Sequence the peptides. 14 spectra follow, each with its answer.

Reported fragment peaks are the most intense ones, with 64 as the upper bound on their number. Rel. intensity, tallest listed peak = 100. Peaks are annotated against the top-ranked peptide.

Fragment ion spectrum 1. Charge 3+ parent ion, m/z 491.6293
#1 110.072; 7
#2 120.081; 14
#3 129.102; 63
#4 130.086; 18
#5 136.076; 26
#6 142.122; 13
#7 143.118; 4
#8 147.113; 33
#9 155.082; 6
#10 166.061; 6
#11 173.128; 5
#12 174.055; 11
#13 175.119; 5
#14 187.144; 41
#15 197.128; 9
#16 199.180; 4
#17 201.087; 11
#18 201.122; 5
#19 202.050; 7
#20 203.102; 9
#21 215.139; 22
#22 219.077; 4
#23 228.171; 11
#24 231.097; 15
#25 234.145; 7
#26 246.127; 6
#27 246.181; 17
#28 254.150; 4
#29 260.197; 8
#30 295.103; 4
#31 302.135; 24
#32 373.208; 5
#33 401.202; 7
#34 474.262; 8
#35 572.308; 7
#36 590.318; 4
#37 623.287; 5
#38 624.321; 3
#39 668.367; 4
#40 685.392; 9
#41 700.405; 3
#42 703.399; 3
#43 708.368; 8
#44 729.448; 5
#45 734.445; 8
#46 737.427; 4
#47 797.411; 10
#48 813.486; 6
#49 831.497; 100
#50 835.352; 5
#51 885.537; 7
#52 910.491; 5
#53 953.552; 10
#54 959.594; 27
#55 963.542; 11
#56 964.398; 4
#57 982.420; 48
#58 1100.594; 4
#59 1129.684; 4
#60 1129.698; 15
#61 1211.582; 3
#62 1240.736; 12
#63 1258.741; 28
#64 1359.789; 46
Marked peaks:
y1-H2O 129.10
y1-NH3 130.09
imm. Y 136.08
y1 147.11
a2 187.14
b2-H2O 197.13
internal EA 201.09
internal TE-CO 203.10
b2 215.14
internal VK 228.17
internal TE 231.10
y2 260.20
internal TEA 302.14
internal TEAV 401.20
internal PPTLY 572.31
internal PPTLYI 685.39
y6 734.45
y7-H2O 813.49
y7 831.50
y8 959.59
y10 1129.70
y11-H2O 1240.74
y11 1258.74
y12 1359.79
Sequence: ITEAVKPPTLYIK
ID confidence: confident
Mods: none
Formula: C70H117N15O19
Precursor error: +0.7 ppm
Matched intensity: 65%
Bonds covered: 8 of 12

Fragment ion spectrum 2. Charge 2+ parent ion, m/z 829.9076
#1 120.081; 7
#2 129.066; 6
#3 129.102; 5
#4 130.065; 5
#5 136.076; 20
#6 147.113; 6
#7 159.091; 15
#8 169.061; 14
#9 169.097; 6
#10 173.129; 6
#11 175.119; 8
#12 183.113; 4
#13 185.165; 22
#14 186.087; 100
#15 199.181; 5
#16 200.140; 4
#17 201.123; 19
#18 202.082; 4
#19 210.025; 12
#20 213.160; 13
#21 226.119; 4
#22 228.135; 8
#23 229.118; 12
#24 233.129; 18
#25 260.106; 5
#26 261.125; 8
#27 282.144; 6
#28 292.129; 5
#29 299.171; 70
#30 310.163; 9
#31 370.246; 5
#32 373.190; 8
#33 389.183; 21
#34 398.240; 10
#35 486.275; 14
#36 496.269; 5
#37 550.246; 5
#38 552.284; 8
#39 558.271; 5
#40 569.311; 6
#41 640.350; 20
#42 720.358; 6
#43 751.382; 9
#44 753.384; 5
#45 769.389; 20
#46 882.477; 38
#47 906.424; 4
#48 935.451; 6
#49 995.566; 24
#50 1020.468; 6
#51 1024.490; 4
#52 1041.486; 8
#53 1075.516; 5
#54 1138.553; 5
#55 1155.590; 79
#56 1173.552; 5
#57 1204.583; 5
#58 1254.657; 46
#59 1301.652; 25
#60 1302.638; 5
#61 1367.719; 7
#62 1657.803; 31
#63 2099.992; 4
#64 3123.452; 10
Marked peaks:
y1-H2O 129.10
y1 147.11
imm. W 159.09
a2 201.12
b2 229.12
y5 550.25
y10-H2O++ 558.27
y7 720.36
b7 753.38
y8 906.42
y9 1020.47
y11 1204.58
y12 1301.65
Sequence: DLEPALNWAVSNSDK
ID confidence: probable
Mods: none
Formula: C72H111N19O26
Precursor error: +3.5 ppm
Matched intensity: 13%
Bonds covered: 8 of 14
Source protein: Protein RMD5 homolog (RMD5, Q9T075)

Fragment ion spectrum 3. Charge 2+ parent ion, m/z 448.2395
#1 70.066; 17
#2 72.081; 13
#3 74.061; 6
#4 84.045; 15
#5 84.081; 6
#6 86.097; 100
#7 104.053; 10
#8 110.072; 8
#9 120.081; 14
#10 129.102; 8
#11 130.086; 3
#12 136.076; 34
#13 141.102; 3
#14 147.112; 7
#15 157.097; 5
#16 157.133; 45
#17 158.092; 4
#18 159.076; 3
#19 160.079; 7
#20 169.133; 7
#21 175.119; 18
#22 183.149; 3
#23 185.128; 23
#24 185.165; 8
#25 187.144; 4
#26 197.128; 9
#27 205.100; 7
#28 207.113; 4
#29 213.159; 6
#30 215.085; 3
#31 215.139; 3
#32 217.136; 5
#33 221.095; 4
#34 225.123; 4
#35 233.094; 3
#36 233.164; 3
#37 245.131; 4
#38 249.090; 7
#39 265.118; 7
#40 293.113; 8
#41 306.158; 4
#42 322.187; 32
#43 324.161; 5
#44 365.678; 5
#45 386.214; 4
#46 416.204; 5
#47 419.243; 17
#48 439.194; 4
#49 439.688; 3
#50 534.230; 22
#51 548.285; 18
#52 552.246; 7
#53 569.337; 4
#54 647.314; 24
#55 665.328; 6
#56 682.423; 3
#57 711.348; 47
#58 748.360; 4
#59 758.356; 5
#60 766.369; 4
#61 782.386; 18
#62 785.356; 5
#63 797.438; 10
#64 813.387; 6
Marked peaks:
imm. E-H2O 84.05
imm. L/I 86.10
imm. M 104.05
imm. Y 136.08
a2 157.13
y1-NH3 158.09
y1 175.12
b2 185.13
internal IM-CO 217.14
internal IM 245.13
internal YE-CO 265.12
internal YE 293.11
y2 306.16
y3 419.24
y4 548.29
y5 711.35
y6 782.39
Sequence: LAYEIMR
ID confidence: confident
Mods: none
Formula: C40H66N10O11S
Precursor error: +1.3 ppm
Matched intensity: 53%
Bonds covered: 6 of 6

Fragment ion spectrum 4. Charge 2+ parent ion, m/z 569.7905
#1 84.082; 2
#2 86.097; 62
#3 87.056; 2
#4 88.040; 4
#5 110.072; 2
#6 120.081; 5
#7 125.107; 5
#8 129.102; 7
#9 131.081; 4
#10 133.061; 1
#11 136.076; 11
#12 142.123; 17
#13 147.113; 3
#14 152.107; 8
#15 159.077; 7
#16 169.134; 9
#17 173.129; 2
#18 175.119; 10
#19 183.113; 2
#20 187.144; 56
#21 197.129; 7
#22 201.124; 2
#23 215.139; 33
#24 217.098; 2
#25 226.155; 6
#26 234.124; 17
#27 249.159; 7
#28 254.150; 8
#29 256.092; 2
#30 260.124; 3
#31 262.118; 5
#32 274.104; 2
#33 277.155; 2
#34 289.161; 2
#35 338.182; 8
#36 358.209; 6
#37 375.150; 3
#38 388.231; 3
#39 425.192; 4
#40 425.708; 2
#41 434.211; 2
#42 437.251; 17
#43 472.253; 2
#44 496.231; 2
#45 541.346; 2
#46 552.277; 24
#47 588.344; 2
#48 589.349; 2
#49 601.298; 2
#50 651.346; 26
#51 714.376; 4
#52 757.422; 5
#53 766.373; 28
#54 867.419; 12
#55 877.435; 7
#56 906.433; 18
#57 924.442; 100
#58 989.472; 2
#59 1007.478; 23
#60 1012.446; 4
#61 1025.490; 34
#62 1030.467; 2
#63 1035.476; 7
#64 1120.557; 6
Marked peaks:
imm. L/I 86.10
imm. D 88.04
internal TG-CO 131.08
imm. Y 136.08
internal TG 159.08
y1 175.12
a2 187.14
b2-H2O 197.13
b2 215.14
b3-H2O 254.15
internal GTD-H2O 256.09
internal TGT 260.12
internal GTD 274.10
y2 338.18
internal TGTD 375.15
y7++ 434.21
y3 437.25
y4 552.28
y5 651.35
y6 766.37
y7 867.42
y8-H2O 906.43
y8 924.44
y9-H2O 1007.48
y9 1025.49
Sequence: LTGTDVDVYR
ID confidence: confident
Mods: none
Formula: C49H79N13O18
Precursor error: -0.1 ppm
Matched intensity: 75%
Bonds covered: 9 of 9

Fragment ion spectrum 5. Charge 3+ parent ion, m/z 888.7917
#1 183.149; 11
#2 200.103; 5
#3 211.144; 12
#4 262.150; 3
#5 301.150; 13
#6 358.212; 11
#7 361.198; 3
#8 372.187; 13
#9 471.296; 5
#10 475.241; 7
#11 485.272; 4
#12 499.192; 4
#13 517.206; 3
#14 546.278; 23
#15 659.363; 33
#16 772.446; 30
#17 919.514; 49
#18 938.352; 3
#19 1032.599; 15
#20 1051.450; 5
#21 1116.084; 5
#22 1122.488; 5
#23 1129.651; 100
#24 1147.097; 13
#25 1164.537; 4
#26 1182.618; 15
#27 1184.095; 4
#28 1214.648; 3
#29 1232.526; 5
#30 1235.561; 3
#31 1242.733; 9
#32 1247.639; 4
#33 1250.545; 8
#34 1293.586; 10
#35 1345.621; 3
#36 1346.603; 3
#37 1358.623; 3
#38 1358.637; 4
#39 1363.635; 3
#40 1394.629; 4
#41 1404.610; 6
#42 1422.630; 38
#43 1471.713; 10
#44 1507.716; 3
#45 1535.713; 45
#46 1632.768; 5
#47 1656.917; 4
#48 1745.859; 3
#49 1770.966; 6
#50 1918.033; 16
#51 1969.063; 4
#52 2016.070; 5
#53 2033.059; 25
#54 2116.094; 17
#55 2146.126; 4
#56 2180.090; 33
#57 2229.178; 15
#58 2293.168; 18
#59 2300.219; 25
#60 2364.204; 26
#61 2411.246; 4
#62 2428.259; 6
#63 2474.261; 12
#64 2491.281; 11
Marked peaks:
internal LP-CO 183.15
internal AQ 200.10
internal LP 211.14
b3 301.15
internal PLF 358.21
y2 361.20
b4 372.19
internal LPLF 471.30
y3 475.24
b5 485.27
y4 546.28
y5 659.36
y6 772.45
y7 919.51
y8 1032.60
y9 1129.65
y18++ 1147.10
b10 1164.54
y19++ 1182.62
y10 1242.73
b11 1293.59
b12-CH4SO 1358.64
a12 1394.63
b12-H2O 1404.61
b12 1422.63
b13-CH4SO 1471.71
a13 1507.72
b13 1535.71
b14 1632.77
y13 1656.92
b15 1745.86
y14 1770.97
y15 1918.03
y16 2033.06
y17-CH4SO 2116.09
y17 2180.09
y18-CH4SO 2229.18
y18 2293.17
y19-CH4SO 2300.22
y19 2364.20
y20-H2O 2474.26
Sequence: TAQALM[Oxidation]DFNREELPLFILANWR
ID confidence: confident
Mods: oxidation on M6
Formula: C121H186N32O34S
Precursor error: +0.1 ppm
Matched intensity: 88%
Bonds covered: 18 of 21

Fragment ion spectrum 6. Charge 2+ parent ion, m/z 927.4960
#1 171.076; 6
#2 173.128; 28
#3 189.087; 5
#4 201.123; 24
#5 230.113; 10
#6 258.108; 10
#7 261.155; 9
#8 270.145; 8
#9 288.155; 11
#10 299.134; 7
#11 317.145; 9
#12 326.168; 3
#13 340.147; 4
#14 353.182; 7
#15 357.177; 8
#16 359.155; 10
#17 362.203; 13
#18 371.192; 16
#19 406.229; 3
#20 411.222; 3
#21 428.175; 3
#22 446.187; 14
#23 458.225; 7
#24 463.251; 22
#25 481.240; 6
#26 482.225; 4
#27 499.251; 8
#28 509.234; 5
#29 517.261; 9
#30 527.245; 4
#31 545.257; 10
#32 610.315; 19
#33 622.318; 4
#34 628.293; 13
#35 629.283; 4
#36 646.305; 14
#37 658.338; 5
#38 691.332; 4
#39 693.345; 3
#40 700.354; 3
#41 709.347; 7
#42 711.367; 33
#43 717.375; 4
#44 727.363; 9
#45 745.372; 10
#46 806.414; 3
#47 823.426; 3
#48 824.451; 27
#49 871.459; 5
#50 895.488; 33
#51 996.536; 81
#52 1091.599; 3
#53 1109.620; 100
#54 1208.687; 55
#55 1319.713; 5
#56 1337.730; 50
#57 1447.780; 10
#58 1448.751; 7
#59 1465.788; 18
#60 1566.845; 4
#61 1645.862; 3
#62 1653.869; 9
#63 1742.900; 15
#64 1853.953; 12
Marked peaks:
internal ST-H2O 171.08
a2 173.13
internal ST 189.09
b2 201.12
internal TQ 230.11
internal QE 258.11
y2 261.16
b3-H2O 270.15
b3 288.16
internal STQ-H2O 299.13
internal STQ 317.15
internal QEV 357.18
internal TQE 359.16
y3 362.20
b4-H2O 371.19
internal STQE 446.19
internal TQEV 458.23
y4 463.25
b5-H2O 499.25
b5 517.26
y5 610.32
b6-H2O 628.29
b6-NH3 629.28
b6 646.31
y6 711.37
a7 717.38
b7-H2O 727.36
b7 745.37
y7 824.45
y8 895.49
y9 996.54
y10-H2O 1091.60
y10 1109.62
y11 1208.69
y12-H2O 1319.71
y12 1337.73
y13-H2O 1447.78
y13-NH3 1448.75
y13 1465.79
y14 1566.85
y15 1653.87
Sequence: SLSTQEVITALTFTTNK
ID confidence: confident
Mods: none
Formula: C81H136N20O29
Precursor error: -0.4 ppm
Matched intensity: 86%
Bonds covered: 14 of 16

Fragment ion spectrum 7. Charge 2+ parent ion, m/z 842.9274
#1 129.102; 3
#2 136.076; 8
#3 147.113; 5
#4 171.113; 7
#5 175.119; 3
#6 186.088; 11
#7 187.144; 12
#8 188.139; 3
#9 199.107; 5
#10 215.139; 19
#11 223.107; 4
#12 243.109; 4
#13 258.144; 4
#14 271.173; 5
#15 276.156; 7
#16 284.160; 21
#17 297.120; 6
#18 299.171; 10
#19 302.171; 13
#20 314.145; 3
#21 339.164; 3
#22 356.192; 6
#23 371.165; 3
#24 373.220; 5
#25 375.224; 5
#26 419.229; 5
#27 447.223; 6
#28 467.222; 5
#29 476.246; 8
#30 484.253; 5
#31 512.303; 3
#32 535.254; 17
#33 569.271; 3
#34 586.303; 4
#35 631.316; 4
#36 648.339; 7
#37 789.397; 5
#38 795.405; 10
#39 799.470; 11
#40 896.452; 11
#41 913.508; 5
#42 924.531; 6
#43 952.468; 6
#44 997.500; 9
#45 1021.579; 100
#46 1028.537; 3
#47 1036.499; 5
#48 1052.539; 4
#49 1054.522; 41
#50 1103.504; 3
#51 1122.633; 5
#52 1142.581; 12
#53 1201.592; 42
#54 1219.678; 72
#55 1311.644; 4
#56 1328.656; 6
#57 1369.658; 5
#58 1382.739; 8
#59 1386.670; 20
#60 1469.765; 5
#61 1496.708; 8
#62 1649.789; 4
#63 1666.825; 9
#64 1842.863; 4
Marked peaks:
y1-H2O 129.10
y1 147.11
b2 171.11
internal GQG 243.11
y2-H2O 258.14
a3 271.17
y2 276.16
b3 299.17
internal QGQ 314.15
b4-NH3 339.16
b4 356.19
internal GQGQ 371.17
y3 375.22
b5-NH3 467.22
b5 484.25
y4 535.25
b6 631.32
y5 648.34
y6 795.41
y7 896.45
y8 997.50
y9 1054.52
y10 1201.59
y11-H2O 1311.64
y12-NH3 1369.66
y12 1386.67
y13-H2O 1496.71
Sequence: LGQGQFGTTFLC[Carbamidomethyl]VEK
ID confidence: confident
Mods: carbamidomethylation on C12
Formula: C75H117N19O23S
Precursor error: +6.6 ppm
Matched intensity: 38%
Bonds covered: 13 of 14

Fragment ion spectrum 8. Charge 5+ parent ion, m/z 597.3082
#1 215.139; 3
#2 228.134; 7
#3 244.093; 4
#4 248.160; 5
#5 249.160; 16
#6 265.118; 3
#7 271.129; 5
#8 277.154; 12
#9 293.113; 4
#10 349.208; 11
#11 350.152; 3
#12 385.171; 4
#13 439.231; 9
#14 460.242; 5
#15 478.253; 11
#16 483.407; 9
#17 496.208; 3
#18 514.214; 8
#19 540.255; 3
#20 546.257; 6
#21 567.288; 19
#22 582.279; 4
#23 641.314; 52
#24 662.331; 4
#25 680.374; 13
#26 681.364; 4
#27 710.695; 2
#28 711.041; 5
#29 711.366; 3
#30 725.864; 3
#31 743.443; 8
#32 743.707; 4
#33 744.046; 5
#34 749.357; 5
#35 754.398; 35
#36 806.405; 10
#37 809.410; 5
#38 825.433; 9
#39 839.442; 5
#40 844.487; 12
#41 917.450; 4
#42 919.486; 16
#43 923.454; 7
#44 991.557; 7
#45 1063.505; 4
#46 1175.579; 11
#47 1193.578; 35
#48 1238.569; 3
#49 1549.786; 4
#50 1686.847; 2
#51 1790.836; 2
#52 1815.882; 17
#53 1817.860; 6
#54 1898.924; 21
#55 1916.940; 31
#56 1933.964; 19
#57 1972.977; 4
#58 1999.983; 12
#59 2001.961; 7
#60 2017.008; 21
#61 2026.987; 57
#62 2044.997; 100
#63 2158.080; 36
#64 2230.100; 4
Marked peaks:
b2 228.13
internal QD 244.09
y2 248.16
internal IY-CO 249.16
internal YE-CO 265.12
internal IY 277.15
internal YE 293.11
y3 349.21
y4-H2O 460.24
y4 478.25
b9++ 546.26
y5 641.31
b12++ 725.86
b19+++ 743.71
b19+++ M+1 744.05
y6 754.40
y7 825.43
b10 1238.57
b13 1549.79
b14 1686.85
b15 1815.88
b16-H2O 1898.92
b16 1916.94
a17 2017.01
b17-H2O 2026.99
b17 2045.00
b18 2158.08
Sequence: VQFHQDQAHFLVVHETQLAIYETTK
ID confidence: confident
Mods: none
Formula: C136H204N36O40
Precursor error: +0.4 ppm
Matched intensity: 63%
Bonds covered: 15 of 24

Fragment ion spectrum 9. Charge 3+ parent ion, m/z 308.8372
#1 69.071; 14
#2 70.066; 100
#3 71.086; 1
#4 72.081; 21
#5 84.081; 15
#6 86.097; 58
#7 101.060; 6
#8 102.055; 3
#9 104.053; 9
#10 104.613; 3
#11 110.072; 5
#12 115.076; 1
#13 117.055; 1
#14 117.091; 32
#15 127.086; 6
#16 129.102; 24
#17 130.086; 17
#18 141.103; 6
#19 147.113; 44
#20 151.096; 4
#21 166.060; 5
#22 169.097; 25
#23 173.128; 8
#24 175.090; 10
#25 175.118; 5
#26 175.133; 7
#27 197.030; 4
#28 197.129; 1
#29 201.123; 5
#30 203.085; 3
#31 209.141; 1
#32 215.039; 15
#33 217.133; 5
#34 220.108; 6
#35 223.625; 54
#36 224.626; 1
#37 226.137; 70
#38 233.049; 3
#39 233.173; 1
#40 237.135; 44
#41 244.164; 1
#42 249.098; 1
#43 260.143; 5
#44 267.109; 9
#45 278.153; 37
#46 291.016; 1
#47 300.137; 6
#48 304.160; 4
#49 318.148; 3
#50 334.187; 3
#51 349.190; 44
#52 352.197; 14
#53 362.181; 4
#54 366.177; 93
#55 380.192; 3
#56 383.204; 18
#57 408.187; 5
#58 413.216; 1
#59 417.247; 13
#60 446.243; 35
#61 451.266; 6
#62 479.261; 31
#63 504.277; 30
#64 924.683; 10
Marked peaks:
imm. P 70.07
imm. V 72.08
imm. K-NH3 84.08
imm. L/I 86.10
imm. E 102.06
imm. M 104.05
imm. H 110.07
y1-H2O 129.10
y1-NH3 130.09
internal PA-CO 141.10
y1 147.11
internal PA 169.10
internal AM-CO 175.09
internal AM 203.09
a2 209.14
y4++ 223.63
b2 237.14
internal HE-H2O 249.10
y2-H2O 260.14
internal HE 267.11
y2 278.15
internal PAM 300.14
y3 349.19
internal HEI-H2O 362.18
b3 366.18
internal HEI 380.19
y7++ 413.22
y4 446.24
a4 451.27
b4 479.26
Sequence: VHEIPAMK
ID confidence: confident
Mods: none
Formula: C41H69N11O11S
Precursor error: -0.1 ppm
Matched intensity: 70%
Bonds covered: 7 of 7

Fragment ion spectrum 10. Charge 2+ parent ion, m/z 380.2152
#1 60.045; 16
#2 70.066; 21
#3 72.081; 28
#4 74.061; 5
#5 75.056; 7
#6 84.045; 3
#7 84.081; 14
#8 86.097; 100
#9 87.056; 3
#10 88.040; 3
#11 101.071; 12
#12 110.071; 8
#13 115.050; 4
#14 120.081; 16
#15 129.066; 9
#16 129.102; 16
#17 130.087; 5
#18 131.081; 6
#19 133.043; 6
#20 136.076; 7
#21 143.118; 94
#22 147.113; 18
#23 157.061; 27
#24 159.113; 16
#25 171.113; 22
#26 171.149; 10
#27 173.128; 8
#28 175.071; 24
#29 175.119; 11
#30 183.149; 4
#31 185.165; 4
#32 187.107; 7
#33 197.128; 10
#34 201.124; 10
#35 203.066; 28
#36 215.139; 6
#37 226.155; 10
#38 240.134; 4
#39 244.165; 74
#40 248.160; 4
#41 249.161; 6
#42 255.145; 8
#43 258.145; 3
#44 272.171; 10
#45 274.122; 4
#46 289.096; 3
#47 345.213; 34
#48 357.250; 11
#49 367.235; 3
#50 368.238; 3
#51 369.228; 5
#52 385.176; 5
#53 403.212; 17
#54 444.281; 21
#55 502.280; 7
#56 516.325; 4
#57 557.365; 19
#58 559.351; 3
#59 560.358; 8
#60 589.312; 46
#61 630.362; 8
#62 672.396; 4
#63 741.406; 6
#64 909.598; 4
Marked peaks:
a1 60.05
imm. P 70.07
imm. K-NH3 84.08
imm. L/I 86.10
imm. D 88.04
y1-H2O 129.10
y1-NH3 130.09
y1 147.11
a2 175.07
b2 203.07
y2-H2O 226.16
y2 244.17
y3 357.25
y4 444.28
y5 557.37
y6 672.40
Sequence: SDLSLPK
ID confidence: confident
Mods: none
Formula: C33H58N8O12
Precursor error: -2.1 ppm
Matched intensity: 42%
Bonds covered: 6 of 6
Source protein: Mitochondrial uncoupling protein 1 (PUMP1, O81845)

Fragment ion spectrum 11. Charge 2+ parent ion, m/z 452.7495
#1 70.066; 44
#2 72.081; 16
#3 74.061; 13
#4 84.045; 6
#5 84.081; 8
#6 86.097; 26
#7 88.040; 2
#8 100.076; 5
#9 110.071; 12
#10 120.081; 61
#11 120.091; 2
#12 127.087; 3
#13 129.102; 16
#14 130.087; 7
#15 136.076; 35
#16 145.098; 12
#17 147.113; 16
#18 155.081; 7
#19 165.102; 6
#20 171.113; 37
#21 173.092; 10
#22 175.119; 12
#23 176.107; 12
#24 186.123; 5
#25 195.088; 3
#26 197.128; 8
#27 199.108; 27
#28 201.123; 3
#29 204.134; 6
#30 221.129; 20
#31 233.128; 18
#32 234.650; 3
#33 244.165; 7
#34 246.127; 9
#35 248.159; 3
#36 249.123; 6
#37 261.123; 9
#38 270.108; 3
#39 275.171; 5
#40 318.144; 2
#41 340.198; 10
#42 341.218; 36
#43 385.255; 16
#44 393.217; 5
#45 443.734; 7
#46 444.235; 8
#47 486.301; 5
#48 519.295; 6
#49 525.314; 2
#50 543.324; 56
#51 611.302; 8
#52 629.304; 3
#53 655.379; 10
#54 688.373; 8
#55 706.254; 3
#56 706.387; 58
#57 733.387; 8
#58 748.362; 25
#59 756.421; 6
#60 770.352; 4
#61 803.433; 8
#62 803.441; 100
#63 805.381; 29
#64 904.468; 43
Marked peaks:
imm. P 70.07
a1 74.06
imm. L/I 86.10
imm. Y 136.08
a2 171.11
y1 175.12
b2 199.11
internal PY-CO 233.13
y4-H2O++ 234.65
internal PY 261.12
internal PYG 318.14
y3 385.26
y7-H2O++ 393.22
precursor-NH3++ 444.24
y4 486.30
y5-H2O 525.31
y5 543.32
y6-H2O 688.37
y6 706.39
y7 803.44
Sequence: TPYGTPIR
ID confidence: confident
Mods: none
Formula: C41H65N11O12
Precursor error: +3.3 ppm
Matched intensity: 50%
Bonds covered: 6 of 7

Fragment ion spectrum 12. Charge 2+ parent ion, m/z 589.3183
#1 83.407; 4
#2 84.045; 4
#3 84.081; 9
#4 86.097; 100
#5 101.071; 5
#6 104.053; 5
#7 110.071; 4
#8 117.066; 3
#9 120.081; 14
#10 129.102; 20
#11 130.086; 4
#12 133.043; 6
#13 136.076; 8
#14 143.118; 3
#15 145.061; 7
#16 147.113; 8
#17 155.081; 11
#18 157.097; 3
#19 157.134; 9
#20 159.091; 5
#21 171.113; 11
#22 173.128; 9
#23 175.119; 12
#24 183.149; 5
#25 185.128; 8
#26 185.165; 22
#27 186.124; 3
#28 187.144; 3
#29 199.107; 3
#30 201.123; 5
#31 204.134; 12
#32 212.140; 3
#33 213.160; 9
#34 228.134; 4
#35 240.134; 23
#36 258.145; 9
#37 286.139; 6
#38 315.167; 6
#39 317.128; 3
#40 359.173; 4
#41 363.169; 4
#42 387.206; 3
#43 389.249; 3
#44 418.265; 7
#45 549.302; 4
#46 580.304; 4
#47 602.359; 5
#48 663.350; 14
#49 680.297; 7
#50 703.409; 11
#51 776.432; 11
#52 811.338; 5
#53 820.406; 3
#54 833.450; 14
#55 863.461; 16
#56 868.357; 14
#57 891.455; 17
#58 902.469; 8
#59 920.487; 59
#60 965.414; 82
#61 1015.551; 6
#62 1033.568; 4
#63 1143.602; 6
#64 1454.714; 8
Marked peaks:
imm. K-NH3 84.08
imm. L/I 86.10
imm. M 104.05
a2 117.07
y1-H2O 129.10
y1-NH3 130.09
internal LG-CO 143.12
b2 145.06
y1 147.11
internal LG 171.11
internal SL-CO 173.13
y2-H2O 186.12
internal SL 201.12
y2 204.13
internal LN 228.13
b3-H2O 240.13
b3 258.15
b4 315.17
internal LNM 359.17
y4 418.27
y5 549.30
precursor-H2O++ 580.30
y6 663.35
y7 776.43
y8 863.46
y9-H2O 902.47
y9 920.49
y10-H2O 1015.55
y10 1033.57
Sequence: GSLGSLNMITGK
ID confidence: confident
Mods: none
Formula: C49H88N14O17S
Precursor error: +4.1 ppm
Matched intensity: 53%
Bonds covered: 9 of 11

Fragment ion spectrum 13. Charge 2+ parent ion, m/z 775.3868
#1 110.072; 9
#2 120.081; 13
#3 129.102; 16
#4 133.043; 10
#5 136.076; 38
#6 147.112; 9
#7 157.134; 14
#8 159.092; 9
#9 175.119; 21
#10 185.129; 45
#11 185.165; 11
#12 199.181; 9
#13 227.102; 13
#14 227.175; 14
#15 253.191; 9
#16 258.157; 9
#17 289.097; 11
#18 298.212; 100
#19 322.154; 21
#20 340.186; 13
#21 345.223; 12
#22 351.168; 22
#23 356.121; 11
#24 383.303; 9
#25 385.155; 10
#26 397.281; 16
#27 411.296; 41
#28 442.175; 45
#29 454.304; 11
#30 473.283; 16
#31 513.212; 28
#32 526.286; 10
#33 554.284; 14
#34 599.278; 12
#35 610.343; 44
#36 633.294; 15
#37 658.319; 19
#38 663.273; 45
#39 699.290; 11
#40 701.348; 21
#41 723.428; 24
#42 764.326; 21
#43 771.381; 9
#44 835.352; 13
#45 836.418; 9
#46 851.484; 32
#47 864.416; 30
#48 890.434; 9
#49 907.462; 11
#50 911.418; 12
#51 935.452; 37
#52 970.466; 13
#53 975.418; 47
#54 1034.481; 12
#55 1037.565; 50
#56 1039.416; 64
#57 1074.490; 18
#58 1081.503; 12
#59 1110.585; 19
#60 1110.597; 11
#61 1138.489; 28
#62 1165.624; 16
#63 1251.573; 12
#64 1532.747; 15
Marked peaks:
imm. H 110.07
imm. C(cam) 133.04
imm. W 159.09
y1 175.12
internal C[Carbamidomethyl]GA 289.10
y3 345.22
b3 385.16
b4 442.18
y4 473.28
b5 513.21
y5 610.34
b6 699.29
y6 723.43
y7 851.48
y8 1037.57
y10 1165.62
Sequence: [Gln->pyro-Glu]-QLC[Carbamidomethyl]GAWQIHQGIR
ID confidence: confident
Mods: cyclisation to pyroglutamate on the N-terminus and carbamidomethylation on C3
Formula: C68H104N22O18S
Precursor error: -1.9 ppm
Matched intensity: 26%
Bonds covered: 9 of 12

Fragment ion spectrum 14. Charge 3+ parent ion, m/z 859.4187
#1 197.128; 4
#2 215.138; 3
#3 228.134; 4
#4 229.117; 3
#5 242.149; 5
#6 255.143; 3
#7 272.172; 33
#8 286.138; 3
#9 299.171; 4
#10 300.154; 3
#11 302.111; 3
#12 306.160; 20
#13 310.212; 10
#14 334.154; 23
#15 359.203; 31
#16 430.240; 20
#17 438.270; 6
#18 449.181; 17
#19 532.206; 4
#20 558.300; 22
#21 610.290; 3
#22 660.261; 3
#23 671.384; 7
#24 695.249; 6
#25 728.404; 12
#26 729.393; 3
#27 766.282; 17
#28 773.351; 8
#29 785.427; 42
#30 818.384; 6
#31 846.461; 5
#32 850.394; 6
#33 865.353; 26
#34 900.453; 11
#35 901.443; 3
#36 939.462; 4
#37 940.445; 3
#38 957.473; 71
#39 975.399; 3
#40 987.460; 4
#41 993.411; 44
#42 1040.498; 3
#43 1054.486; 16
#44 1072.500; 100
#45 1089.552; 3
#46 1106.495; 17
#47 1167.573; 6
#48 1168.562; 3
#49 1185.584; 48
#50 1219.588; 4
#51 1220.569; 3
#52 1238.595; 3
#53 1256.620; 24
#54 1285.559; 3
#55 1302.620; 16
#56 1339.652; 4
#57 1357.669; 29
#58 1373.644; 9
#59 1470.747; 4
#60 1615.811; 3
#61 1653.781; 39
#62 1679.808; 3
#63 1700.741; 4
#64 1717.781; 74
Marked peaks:
internal LT-H2O 197.13
internal LT 215.14
internal VQ 228.13
internal ID 229.12
internal QL 242.15
y2-NH3 255.14
y2 272.17
internal DAV 286.14
internal AVQ 299.17
internal AID 300.15
internal WD 302.11
a2 306.16
b2 334.15
y3 359.20
y4 430.24
b3 449.18
y5 558.30
y6 671.38
b5 695.25
y7 728.40
b6 766.28
y8 785.43
b7 865.35
y9 900.45
y10-H2O 939.46
y10-NH3 940.45
y10 957.47
b8-H2O 975.40
b8 993.41
y11-H2O 1054.49
y11 1072.50
b9 1106.50
y12-H2O 1167.57
y12-NH3 1168.56
y12 1185.58
b10 1219.59
y13 1256.62
b11-H2O 1302.62
y14-H2O 1339.65
y14 1357.67
b12-H2O 1373.64
y15 1470.75
Sequence: FWDMDAVQLLTAIDGDGGLQASPR
ID confidence: confident
Mods: none
Formula: C113H174N30O37S
Precursor error: -1.3 ppm
Matched intensity: 79%
Bonds covered: 20 of 23
Source protein: Protein TOPLESS (TPL, Q94AI7)

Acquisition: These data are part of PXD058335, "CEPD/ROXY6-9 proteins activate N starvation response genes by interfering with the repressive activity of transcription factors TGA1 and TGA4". The biological source of the sample is Arabidopsis thaliana. Peptides were generated by digestion with trypsin. Spectra from Q Exactive HF. Fragment m/z values are singly charged equivalents where a charge could be assigned, and as recorded otherwise.